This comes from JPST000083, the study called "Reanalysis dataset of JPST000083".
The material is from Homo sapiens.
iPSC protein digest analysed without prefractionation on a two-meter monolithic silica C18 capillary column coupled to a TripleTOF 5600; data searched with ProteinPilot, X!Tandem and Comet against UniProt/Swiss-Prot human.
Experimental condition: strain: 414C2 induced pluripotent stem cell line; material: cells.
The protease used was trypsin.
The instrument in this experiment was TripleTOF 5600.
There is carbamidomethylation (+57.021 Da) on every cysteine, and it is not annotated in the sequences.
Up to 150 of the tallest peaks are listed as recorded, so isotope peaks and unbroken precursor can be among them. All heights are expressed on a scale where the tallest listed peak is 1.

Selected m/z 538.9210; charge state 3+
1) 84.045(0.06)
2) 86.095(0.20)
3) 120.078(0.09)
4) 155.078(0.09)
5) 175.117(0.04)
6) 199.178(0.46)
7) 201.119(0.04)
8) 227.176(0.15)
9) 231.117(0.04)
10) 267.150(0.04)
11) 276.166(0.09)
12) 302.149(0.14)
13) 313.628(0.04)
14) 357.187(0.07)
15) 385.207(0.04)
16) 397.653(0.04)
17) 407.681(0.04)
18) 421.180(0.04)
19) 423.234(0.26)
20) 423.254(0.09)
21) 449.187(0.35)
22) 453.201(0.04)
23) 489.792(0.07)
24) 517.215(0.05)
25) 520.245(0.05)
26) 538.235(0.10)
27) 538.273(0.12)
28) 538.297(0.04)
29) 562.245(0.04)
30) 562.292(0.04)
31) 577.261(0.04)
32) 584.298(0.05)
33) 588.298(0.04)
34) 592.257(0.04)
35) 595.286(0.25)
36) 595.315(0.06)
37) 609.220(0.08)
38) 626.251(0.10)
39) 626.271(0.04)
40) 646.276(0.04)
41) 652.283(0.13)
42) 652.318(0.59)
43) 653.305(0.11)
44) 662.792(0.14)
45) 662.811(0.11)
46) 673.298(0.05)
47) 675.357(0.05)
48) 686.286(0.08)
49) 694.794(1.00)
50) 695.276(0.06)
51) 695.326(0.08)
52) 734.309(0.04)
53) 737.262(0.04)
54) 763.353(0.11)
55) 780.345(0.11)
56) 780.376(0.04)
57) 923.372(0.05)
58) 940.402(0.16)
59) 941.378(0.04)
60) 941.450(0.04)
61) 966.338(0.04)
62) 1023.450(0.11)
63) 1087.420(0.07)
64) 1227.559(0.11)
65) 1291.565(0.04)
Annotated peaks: Q-NH3 immonium 84.05; L/I immonium 86.10; y(1) 175.12; a(2) 199.18; b(2) 227.18; y(2) 276.17; int. PGF 302.15; y(3) 423.23; int. PGFM[Oxidation] 449.19; y(4)-H2O 520.25; y(5) 595.29; int. PGFM[Oxidation]C 609.22; y(11)(2+) 646.28; y(6) 652.32; y(12)-CH4SO(2+) 662.79; b(6) 675.36; y(12)-NH3(2+) 686.29; y(12)(2+) 694.79; y(7)-NH3 763.35; y(7) 780.38; y(8)-NH3 923.37; y(8) 940.40; y(9) 1087.42
Top hit: IIPGFM[Oxidation]CQGGDFTR (confidence 95%)
Mods: oxidation on M6 | Mass error: +5.0 ppm | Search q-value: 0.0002 | Measured neutral mass: 1613.741 Da | Order taken from the database: G4-F5, G10-D11